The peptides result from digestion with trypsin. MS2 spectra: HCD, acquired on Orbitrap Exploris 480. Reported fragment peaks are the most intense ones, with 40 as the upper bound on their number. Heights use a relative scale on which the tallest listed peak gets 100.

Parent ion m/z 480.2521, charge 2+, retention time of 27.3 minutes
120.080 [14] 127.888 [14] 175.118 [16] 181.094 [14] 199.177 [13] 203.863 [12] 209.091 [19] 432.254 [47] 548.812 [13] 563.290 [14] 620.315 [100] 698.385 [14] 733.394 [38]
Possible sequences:
- EPIGMSGLR (99%)
Modified residues: none | Formula: C40H70N12O13S | Mass error: -1.0 ppm | Explained intensity: 71% | Cleavages seen: 5 of 8 | Order taken from the database: E1-P2, S6-L8
Explained peaks: 175.118 y1, 432.254 y4, 563.290 y5, 620.315 y6, 733.394 y7, 209.091 b2-H2O